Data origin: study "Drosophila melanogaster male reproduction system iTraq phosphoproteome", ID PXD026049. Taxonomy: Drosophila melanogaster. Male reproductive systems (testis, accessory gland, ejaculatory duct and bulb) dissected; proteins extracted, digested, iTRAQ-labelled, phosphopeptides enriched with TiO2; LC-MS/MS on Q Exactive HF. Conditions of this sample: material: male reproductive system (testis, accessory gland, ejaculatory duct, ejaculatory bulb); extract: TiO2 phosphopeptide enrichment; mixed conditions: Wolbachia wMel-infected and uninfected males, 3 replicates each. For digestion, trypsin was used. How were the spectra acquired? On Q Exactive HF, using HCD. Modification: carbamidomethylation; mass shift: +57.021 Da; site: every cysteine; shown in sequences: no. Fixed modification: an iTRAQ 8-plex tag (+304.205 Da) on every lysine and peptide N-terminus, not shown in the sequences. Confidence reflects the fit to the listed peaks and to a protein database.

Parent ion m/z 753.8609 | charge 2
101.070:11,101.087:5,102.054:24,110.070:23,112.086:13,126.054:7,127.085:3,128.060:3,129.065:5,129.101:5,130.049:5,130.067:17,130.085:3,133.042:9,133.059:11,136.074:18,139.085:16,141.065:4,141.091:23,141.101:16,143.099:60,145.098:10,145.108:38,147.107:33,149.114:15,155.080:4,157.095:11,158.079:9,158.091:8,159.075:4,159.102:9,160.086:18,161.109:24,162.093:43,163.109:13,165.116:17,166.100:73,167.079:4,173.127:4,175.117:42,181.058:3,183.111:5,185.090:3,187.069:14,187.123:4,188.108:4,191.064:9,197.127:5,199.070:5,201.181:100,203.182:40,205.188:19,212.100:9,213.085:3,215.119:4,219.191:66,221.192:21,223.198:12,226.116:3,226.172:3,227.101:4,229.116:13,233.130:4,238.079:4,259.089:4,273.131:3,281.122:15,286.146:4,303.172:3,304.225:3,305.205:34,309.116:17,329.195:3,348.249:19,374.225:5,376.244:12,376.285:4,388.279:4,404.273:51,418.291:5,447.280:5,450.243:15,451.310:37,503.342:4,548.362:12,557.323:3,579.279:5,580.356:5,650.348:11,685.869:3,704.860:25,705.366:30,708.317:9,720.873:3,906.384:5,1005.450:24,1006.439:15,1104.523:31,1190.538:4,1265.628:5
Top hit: VVS(ph)EEEFQR
Probability correct: 90%
Alternatives: -
Mods: phosphorylation on S3
Chemical formula: C55[13C]7H100N16[15N]O24P
Precursor mass error: +0.2 ppm
Explained intensity: 21%
Source protein: Muscle-specific protein 300 kDa (Msp300, M9MRD1)
Species: Drosophila melanogaster
Residues the ladder does not order: S3-E4
Peak assignments: 101.070 -> Q immonium; 102.054 -> E immonium; 112.086 -> R-NH3 immonium; 158.091 -> y1-NH3; 175.117 -> y1; 286.146 -> y2-NH3; 303.172 -> y2; 305.205 -> tag ion; 376.285 -> a1; 404.273 -> b1; 450.243 -> y3; 503.342 -> b2; 579.279 -> y4; 704.860 -> prec-H3PO4^2; 705.366 -> prec-H3PO4^2 iso1; 708.317 -> y5; 906.384 -> y7-H3PO4; 1005.450 -> y8-H3PO4